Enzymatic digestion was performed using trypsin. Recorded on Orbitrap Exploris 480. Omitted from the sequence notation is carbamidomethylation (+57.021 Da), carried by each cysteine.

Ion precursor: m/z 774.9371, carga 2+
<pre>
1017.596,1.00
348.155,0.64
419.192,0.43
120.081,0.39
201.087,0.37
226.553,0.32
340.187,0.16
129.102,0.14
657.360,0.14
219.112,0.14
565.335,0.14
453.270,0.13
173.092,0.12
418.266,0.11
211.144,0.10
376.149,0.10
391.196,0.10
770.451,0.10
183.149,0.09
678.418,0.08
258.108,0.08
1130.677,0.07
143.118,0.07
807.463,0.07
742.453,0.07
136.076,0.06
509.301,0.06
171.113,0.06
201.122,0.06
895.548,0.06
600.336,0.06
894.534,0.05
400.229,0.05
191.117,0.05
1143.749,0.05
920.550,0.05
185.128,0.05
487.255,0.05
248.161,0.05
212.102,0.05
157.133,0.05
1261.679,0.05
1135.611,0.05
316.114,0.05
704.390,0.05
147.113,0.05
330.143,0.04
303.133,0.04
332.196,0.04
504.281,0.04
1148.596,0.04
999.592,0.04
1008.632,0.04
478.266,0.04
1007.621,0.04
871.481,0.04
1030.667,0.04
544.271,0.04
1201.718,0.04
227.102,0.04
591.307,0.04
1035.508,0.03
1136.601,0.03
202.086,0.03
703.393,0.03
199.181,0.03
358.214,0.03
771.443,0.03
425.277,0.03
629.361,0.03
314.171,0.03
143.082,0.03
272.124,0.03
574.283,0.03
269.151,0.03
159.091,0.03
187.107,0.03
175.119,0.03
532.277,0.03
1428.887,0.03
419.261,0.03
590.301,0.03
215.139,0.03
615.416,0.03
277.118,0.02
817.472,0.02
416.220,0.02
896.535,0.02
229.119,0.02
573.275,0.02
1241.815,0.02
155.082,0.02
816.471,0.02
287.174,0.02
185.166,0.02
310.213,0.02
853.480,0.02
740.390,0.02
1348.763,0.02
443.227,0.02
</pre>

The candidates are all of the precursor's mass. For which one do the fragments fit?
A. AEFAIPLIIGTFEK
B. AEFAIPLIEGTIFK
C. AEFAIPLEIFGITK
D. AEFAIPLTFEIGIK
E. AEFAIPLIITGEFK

Answer: C, AEFAIPLEIFGITK. b and y ions matched: 12 for A, 13 for B, 15 for C, 12 for D and 12 for E.

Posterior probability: 0.99
Peak assignments: 120.081 is immonium F, 129.102 is y1-H2O, 143.118 is internal GI-CO, 147.113 is y1, 157.133 is internal AI-CO, 171.113 is internal GI, 173.092 is a2, 183.149 is internal IP-CO, 185.128 is internal AI, 191.117 is internal FA-CO, 201.087 is b2, 211.144 is internal IP, 215.139 is internal IT, 219.112 is internal FA, 248.161 is y2, 277.118 is internal EF, 330.143 is b3-H2O, 332.196 is internal FAI, 340.187 is internal PLE, 348.155 is b3, 391.196 is a4, 418.266 is y4, 419.192 is b4, 453.270 is internal IPLE, 504.281 is a5, 509.301 is y9++, 532.277 is b5, 565.335 is y5, 600.336 is internal PLEIF, 657.360 is internal PLEIFG, 678.418 is y6, 807.463 is y7, 920.550 is y8, 999.592 is y9-H2O, 1017.596 is y9, 1130.677 is y10, 1201.718 is y11